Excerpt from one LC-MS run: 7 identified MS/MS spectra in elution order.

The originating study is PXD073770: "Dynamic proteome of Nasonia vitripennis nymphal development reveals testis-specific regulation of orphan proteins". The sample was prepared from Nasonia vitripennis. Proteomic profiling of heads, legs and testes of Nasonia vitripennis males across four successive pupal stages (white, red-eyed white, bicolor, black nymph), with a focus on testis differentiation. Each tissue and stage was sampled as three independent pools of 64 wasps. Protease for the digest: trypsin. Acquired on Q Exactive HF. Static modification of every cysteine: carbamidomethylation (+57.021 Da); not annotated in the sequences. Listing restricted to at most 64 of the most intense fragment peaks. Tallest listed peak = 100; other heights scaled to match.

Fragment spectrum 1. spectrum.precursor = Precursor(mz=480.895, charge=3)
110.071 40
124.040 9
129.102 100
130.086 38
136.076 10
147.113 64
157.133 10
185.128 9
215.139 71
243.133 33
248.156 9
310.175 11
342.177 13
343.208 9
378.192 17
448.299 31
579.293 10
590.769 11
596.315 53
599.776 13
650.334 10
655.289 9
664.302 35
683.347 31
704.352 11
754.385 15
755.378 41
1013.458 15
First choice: IEGGAGSDASPNHTK 99%
Ions assigned:
110.071 40 [imm H]
124.040 9 [none]
129.102 100 [y1-H2O+]
130.086 38 [y1-NH3+]
136.076 10 [none]
147.113 64 [y1+]
157.133 10 [none]
185.128 9 [none]
215.139 71 [a2+]
243.133 33 [b2+]
248.156 9 [none]
310.175 11 [none]
342.177 13 [y6++]
343.208 9 [none]
378.192 17 [none]
448.299 31 [none]
579.293 10 [y5-NH3+]
590.769 11 [y13-H2O++]
596.315 53 [y5+]
599.776 13 [y13++]
650.334 10 [none]
655.289 9 [y14-H2O++]
664.302 35 [y14++]
683.347 31 [y6+]
704.352 11 [none]
754.385 15 [y7+]
755.378 41 [none]
1013.458 15 [y10+]

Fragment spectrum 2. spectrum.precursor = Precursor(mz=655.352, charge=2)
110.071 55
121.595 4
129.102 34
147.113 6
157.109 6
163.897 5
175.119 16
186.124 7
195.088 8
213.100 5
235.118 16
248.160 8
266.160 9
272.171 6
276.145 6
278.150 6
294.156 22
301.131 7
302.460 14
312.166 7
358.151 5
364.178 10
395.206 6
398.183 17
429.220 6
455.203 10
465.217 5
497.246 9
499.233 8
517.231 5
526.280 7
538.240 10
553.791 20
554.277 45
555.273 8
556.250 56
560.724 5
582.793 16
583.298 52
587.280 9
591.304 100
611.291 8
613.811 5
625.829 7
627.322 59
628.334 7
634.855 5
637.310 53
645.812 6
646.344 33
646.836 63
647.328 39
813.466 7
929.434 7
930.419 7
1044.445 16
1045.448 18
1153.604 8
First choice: RPQDNLRPEGK 99%
Ions assigned:
110.071 55 [none]
121.595 4 [none]
129.102 34 [y1-H2O+]
147.113 6 [y1+]
157.109 6 [none]
163.897 5 [none]
175.119 16 [none]
186.124 7 [y2-H2O+]
195.088 8 [none]
213.100 5 [none]
235.118 16 [none]
248.160 8 [none]
266.160 9 [none]
272.171 6 [none]
276.145 6 [none]
278.150 6 [none]
294.156 22 [none]
301.131 7 [none]
302.460 14 [none]
312.166 7 [none]
358.151 5 [none]
364.178 10 [none]
395.206 6 [none]
398.183 17 [none]
429.220 6 [none]
455.203 10 [none]
465.217 5 [none]
497.246 9 [b4+]
499.233 8 [none]
517.231 5 [none]
526.280 7 [none]
538.240 10 [none]
553.791 20 [b9++]
554.277 45 [none]
555.273 8 [none]
556.250 56 [none]
560.724 5 [none]
582.793 16 [none]
583.298 52 [a5+]
587.280 9 [none]
591.304 100 [none]
611.291 8 [b5+]
613.811 5 [none]
625.829 7 [none]
627.322 59 [none]
628.334 7 [none]
634.855 5 [none]
637.310 53 [none]
645.812 6 [none]
646.344 33 [prec-H2O++]
646.836 63 [prec-NH3++]
647.328 39 [none]
813.466 7 [y7+]
929.434 7 [none]
930.419 7 [none]
1044.445 16 [none]
1045.448 18 [none]
1153.604 8 [y10+]

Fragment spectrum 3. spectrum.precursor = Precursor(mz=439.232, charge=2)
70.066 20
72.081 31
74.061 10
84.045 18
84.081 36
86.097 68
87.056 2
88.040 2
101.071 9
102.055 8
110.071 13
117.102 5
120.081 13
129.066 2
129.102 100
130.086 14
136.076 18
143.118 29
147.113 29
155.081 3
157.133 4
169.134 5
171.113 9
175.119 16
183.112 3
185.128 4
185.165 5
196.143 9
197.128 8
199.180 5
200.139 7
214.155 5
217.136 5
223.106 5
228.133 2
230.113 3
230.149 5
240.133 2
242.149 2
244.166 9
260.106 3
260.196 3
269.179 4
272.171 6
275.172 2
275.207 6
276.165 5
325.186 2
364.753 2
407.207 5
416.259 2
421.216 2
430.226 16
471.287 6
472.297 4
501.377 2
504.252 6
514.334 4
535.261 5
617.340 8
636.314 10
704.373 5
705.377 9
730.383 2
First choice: QITQMTR 98%
Ions assigned:
70.066 20 [none]
72.081 31 [none]
74.061 10 [imm T]
84.045 18 [imm Q-NH3]
84.081 36 [none]
86.097 68 [imm L/I]
87.056 2 [none]
88.040 2 [none]
101.071 9 [a1+]
102.055 8 [none]
110.071 13 [none]
117.102 5 [none]
120.081 13 [none]
129.066 2 [none]
129.102 100 [none]
130.086 14 [none]
136.076 18 [none]
143.118 29 [none]
147.113 29 [none]
155.081 3 [none]
157.133 4 [none]
169.134 5 [none]
171.113 9 [none]
175.119 16 [y1+]
183.112 3 [none]
185.128 4 [none]
185.165 5 [none]
196.143 9 [none]
197.128 8 [none]
199.180 5 [none]
200.139 7 [none]
214.155 5 [a2+]
217.136 5 [none]
223.106 5 [none]
228.133 2 [none]
230.113 3 [none]
230.149 5 [none]
240.133 2 [none]
242.149 2 [b2+]
244.166 9 [none]
260.106 3 [none]
260.196 3 [none]
269.179 4 [none]
272.171 6 [none]
275.172 2 [none]
275.207 6 [none]
276.165 5 [y2+]
325.186 2 [b3-H2O+]
364.753 2 [none]
407.207 5 [y3+]
416.259 2 [none]
421.216 2 [none]
430.226 16 [prec-H2O++]
471.287 6 [none]
472.297 4 [none]
501.377 2 [none]
504.252 6 [none]
514.334 4 [none]
535.261 5 [y4+]
617.340 8 [none]
636.314 10 [y5+]
704.373 5 [none]
705.377 9 [none]
730.383 2 [none]

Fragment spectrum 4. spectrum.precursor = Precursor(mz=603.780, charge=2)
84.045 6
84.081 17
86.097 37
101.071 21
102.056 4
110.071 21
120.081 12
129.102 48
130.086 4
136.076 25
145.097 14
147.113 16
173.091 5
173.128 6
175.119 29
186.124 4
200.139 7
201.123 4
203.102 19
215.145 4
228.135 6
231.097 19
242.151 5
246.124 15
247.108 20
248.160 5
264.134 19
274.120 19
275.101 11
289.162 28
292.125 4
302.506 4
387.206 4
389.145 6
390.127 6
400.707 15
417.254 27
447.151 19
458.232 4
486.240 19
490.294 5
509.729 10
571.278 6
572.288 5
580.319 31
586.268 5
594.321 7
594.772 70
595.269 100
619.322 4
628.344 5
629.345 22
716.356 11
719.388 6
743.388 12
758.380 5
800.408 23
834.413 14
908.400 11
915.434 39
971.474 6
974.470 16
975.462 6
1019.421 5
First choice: QYDGYYKGGR 99%
Ions assigned:
84.045 6 [imm Q-NH3]
84.081 17 [imm K-NH3]
86.097 37 [none]
101.071 21 [a1+]
102.056 4 [none]
110.071 21 [none]
120.081 12 [none]
129.102 48 [none]
130.086 4 [none]
136.076 25 [imm Y]
145.097 14 [none]
147.113 16 [none]
173.091 5 [none]
173.128 6 [none]
175.119 29 [y1+]
186.124 4 [int. KG]
200.139 7 [none]
201.123 4 [none]
203.102 19 [none]
215.145 4 [none]
228.135 6 [none]
231.097 19 [none]
242.151 5 [none]
246.124 15 [none]
247.108 20 [none]
248.160 5 [none]
264.134 19 [a2+]
274.120 19 [b2-H2O+]
275.101 11 [b2-NH3+]
289.162 28 [y3+]
292.125 4 [b2+]
302.506 4 [none]
387.206 4 [none]
389.145 6 [b3-H2O+]
390.127 6 [b3-NH3+]
400.707 15 [y7++]
417.254 27 [y4+]
447.151 19 [b4-NH3+]
458.232 4 [none]
486.240 19 [none]
490.294 5 [none]
509.729 10 [none]
571.278 6 [none]
572.288 5 [none]
580.319 31 [y5+]
586.268 5 [none]
594.321 7 [none]
594.772 70 [prec-H2O++]
595.269 100 [prec-NH3++]
619.322 4 [none]
628.344 5 [none]
629.345 22 [none]
716.356 11 [none]
719.388 6 [none]
743.388 12 [y6+]
758.380 5 [none]
800.408 23 [y7+]
834.413 14 [none]
908.400 11 [none]
915.434 39 [y8+]
971.474 6 [none]
974.470 16 [none]
975.462 6 [none]
1019.421 5 [none]

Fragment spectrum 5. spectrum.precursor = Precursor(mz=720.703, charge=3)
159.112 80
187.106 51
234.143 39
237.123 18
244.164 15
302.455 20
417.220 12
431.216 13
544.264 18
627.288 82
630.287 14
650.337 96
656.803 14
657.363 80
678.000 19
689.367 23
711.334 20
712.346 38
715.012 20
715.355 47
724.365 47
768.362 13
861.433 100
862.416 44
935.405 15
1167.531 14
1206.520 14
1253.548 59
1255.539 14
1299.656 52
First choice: RPQDNLHPEGDFERPKPK 90%
Ions assigned:
159.112 80 [none]
187.106 51 [none]
234.143 39 [none]
237.123 18 [none]
244.164 15 [y2+]
302.455 20 [none]
417.220 12 [none]
431.216 13 [b7++]
544.264 18 [b9++]
627.288 82 [none]
630.287 14 [b11++]
650.337 96 [y11++]
656.803 14 [none]
657.363 80 [none]
678.000 19 [none]
689.367 23 [none]
711.334 20 [none]
712.346 38 [none]
715.012 20 [prec-NH3+++]
715.355 47 [none]
724.365 47 [b6+]
768.362 13 [none]
861.433 100 [b7+]
862.416 44 [none]
935.405 15 [none]
1167.531 14 [none]
1206.520 14 [none]
1253.548 59 [none]
1255.539 14 [none]
1299.656 52 [y11+]

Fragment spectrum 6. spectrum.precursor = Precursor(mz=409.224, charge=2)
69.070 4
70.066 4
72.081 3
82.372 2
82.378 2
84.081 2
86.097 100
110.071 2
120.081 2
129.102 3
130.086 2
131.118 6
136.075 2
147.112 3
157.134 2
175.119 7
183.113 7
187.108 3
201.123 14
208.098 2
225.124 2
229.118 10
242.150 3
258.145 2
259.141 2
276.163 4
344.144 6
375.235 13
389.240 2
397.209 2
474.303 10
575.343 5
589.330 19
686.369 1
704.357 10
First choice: IDDVVTR 99%
Ions assigned:
69.070 4 [none]
70.066 4 [none]
72.081 3 [imm V]
82.372 2 [none]
82.378 2 [none]
84.081 2 [none]
86.097 100 [imm L/I]
110.071 2 [none]
120.081 2 [none]
129.102 3 [none]
130.086 2 [none]
131.118 6 [none]
136.075 2 [none]
147.112 3 [none]
157.134 2 [none]
175.119 7 [y1+]
183.113 7 [none]
187.108 3 [none]
201.123 14 [a2+]
208.098 2 [none]
225.124 2 [none]
229.118 10 [b2+]
242.150 3 [none]
258.145 2 [none]
259.141 2 [y2-NH3+]
276.163 4 [y2+]
344.144 6 [b3+]
375.235 13 [y3+]
389.240 2 [none]
397.209 2 [none]
474.303 10 [y4+]
575.343 5 [none]
589.330 19 [y5+]
686.369 1 [none]
704.357 10 [y6+]

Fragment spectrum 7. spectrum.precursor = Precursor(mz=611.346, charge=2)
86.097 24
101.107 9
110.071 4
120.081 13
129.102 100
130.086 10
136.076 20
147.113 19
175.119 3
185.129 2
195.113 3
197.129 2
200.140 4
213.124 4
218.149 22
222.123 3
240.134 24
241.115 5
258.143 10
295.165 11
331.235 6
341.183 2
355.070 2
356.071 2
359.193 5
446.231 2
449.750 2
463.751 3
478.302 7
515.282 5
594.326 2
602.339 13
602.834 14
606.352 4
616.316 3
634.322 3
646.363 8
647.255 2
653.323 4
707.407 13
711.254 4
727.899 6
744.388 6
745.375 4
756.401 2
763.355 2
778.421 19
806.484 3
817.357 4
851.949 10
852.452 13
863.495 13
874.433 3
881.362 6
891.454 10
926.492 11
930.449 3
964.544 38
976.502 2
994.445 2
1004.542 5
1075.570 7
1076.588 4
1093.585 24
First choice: KETGVTQFLAK 99%
Ions assigned:
86.097 24 [imm L/I]
101.107 9 [a1+]
110.071 4 [none]
120.081 13 [imm F]
129.102 100 [y1-H2O+]
130.086 10 [y1-NH3+]
136.076 20 [none]
147.113 19 [y1+]
175.119 3 [none]
185.129 2 [int. LA]
195.113 3 [none]
197.129 2 [none]
200.140 4 [y2-H2O+]
213.124 4 [none]
218.149 22 [y2+]
222.123 3 [none]
240.134 24 [b2-H2O+]
241.115 5 [b2-NH3+]
258.143 10 [b2+]
295.165 11 [none]
331.235 6 [y3+]
341.183 2 [b3-H2O+]
355.070 2 [none]
356.071 2 [none]
359.193 5 [b3+]
446.231 2 [b8++]
449.750 2 [none]
463.751 3 [none]
478.302 7 [y4+]
515.282 5 [b5+]
594.326 2 [none]
602.339 13 [prec-H2O++]
602.834 14 [prec-NH3++]
606.352 4 [none]
616.316 3 [none]
634.322 3 [none]
646.363 8 [none]
647.255 2 [none]
653.323 4 [none]
707.407 13 [y6+]
711.254 4 [none]
727.899 6 [none]
744.388 6 [b7+]
745.375 4 [none]
756.401 2 [none]
763.355 2 [none]
778.421 19 [none]
806.484 3 [none]
817.357 4 [none]
851.949 10 [none]
852.452 13 [none]
863.495 13 [y8+]
874.433 3 [b8-NH3+]
881.362 6 [none]
891.454 10 [b8+]
926.492 11 [none]
930.449 3 [none]
964.544 38 [y9+]
976.502 2 [none]
994.445 2 [none]
1004.542 5 [b9+]
1075.570 7 [b10+]
1076.588 4 [none]
1093.585 24 [y10+]